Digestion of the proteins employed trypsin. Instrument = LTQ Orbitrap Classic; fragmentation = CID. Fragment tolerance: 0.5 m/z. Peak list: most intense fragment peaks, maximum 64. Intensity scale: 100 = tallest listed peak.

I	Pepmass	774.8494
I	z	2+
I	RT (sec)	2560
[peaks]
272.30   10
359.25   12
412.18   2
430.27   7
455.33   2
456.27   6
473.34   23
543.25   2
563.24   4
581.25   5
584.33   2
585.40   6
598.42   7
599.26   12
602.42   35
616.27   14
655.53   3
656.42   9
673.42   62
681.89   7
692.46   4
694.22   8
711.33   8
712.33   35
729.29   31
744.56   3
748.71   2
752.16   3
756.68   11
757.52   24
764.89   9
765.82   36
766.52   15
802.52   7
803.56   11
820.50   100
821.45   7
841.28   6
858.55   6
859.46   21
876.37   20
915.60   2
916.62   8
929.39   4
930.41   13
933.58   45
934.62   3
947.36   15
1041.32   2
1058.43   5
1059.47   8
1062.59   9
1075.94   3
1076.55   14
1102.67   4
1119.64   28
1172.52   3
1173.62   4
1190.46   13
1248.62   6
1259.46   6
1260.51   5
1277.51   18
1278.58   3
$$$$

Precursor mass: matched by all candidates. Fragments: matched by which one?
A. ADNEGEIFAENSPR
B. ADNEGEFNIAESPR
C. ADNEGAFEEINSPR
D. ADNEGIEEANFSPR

ADNEGEIFAENSPR (A).

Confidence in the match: high
Fragment annotation: 272.30 y2, 359.25 y3, 412.18 b4-H2O, 430.27 b4, 455.33 y4-H2O, 456.27 y4-NH3, 473.34 y4, 584.33 y5-H2O, 585.40 y5-NH3, 598.42 b6-H2O, 599.26 b6-NH3, 602.42 y5, 616.27 b6, 656.42 y6-NH3, 673.42 y6, 681.89 y12²⁺, 711.33 b7-H2O, 712.33 b7-NH3, 729.29 b7, 765.82 precursor-H2O²⁺, 802.52 y7-H2O, 820.50 y7, 821.45 y7+i, 858.55 b8-H2O, 859.46 b8-NH3, 876.37 b8, 915.60 y8-H2O, 916.62 y8-NH3, 929.39 b9-H2O, 930.41 b9-NH3, 933.58 y8, 934.62 y8+i, 947.36 b9, 1059.47 b10-NH3, 1062.59 y9, 1076.55 b10, 1102.67 y10-NH3, 1119.64 y10, 1172.52 b11-H2O, 1173.62 b11-NH3, 1190.46 b11, 1248.62 y11, 1277.51 b12, 1278.58 b12+i